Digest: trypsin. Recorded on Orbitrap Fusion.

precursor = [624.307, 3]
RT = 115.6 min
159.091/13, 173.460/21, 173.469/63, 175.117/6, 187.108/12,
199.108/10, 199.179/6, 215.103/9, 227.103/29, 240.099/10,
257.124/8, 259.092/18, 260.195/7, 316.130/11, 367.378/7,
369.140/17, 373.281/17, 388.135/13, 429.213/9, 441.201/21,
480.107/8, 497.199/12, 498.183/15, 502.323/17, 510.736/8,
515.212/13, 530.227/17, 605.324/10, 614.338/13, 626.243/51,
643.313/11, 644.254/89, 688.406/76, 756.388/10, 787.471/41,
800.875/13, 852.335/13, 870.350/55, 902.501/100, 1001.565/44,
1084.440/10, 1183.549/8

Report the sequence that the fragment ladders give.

The precursor at m/z 624.307, charge 3+, has a neutral mass of 1869.899 Da.

Beginning at water plus a proton (19.018), read the y ions from the C-terminus:
y2 260.195: +241.177 = a gap that may be K + L/I (this step gives no order)
y3 373.281: +113.086 = L/I
y4 502.323: +129.042 = E
y5 688.406: +186.083 = W
y6 787.471: +99.065 = V
y7 902.501: +115.030 = D
y8 1001.565: +99.064 = V
Last y -> MH+ (whole peptide): 869.34 = a stretch that the mass alone does not identify

b series, reading in from the N-terminus, initial value a proton (1.007):
b2 257.124: +256.117 = perhaps Q + Q
b4 515.212: +258.088 = perhaps E + E
b5 644.254: +129.042 = E
b7 870.350: +226.096 = a gap that may be E + P (this step gives no order)
b9 1084.440: +214.090 = a gap that may be D + V (this step gives no order)

So far the sequence reads <gap 256.117><gap 258.088>E<gap 226.096>VDVWEL<gap 241.177>, with masses in place of the unread parts. Read L as L or I.

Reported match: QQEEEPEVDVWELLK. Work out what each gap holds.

The gap of 256.117 is QQ, calculated 256.117.
The gap of 258.088 is EE, calculated 258.085.
The gap of 226.096 is PE, calculated 226.095.
The gap of 241.177 is LK, calculated 241.179.
The peptide's calculated mass is 1869.900 Da.

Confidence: confident, 99%
Matched peaks:
  159.091 imm W
  187.108 int VD-CO
  199.108 int EP-CO
  215.103 int VD
  227.103 int EP
  240.099 b_2-NH3
  257.124 b_2
  259.092 int EE
  260.195 y_2
  316.130 int WE
  369.140 b_3-NH3
  373.281 y_3
  388.135 int EEE
  429.213 int WEL
  441.201 int PEVD
  497.199 b_4-H2O
  498.183 b_4-NH3
  502.323 y_4
  515.212 b_4
  530.227 int DVWE
  605.324 y_10-H2O^2
  614.338 y_10^2
  626.243 b_5-H2O
  644.254 b_5
  688.406 y_5
  787.471 y_6
  852.335 b_7-H2O
  870.350 b_7
  902.501 y_7
  1001.565 y_8
  1084.440 b_9